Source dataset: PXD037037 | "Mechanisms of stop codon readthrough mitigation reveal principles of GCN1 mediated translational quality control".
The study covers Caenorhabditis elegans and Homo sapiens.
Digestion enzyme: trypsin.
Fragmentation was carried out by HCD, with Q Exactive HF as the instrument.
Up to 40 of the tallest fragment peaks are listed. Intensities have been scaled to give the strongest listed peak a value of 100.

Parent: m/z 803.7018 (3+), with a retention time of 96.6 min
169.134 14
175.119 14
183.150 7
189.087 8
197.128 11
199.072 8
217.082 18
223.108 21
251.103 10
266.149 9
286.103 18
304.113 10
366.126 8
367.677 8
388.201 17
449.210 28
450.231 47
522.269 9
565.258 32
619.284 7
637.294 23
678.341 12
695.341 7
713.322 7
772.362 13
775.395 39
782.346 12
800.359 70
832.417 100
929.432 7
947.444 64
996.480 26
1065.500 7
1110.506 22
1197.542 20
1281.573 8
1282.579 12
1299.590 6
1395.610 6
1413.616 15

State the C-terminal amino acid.
That is arginine (R).

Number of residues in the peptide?
22 residues in total.

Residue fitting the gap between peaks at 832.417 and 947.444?
The distance between the peaks is 115.027, which fits the residue mass of aspartate (D), 115.027.

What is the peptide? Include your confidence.
SPSHLDYPVSESYDGPLDSTSR, 0.99

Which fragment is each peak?
169.134 int(PV-CO)
175.119 y1
189.087 int(ST)
197.128 int(PV)
199.072 int(SE-H2O)
217.082 int(SE)
223.108 int(SY-CO)
251.103 int(SY)
286.103 int(SES-H2O)
304.113 int(SES)
388.201 y7²⁺
449.210 b8²⁺
450.231 y4
522.269 b5
565.258 y5
619.284 b6-H2O
637.294 b6
678.341 y6
713.322 int(PSHLDY)
772.362 a7
775.395 y7
782.346 b7-H2O
800.359 b7
832.417 y8
929.432 y9-H2O
947.444 y9
996.480 b9
1065.500 b10-H2O
1110.506 y10
1197.542 y11
1281.573 b12-H2O
1282.579 b12-H2O isotope
1299.590 b12
1395.610 y13-H2O
1413.616 y13

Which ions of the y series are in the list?
y1, y4, y5, y6, y7, y8, y9, y10, y11 and y13.

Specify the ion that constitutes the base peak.
The m/z 832.417 peak is y8, meaning the last 8 residues (GPLDSTSR), charge 1+.

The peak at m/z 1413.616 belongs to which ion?
m/z 1413.616 is labelled y13, which refers to the last 13 residues (SESYDGPLDSTSR), charge 1+.

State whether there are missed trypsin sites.
No missed cleavages.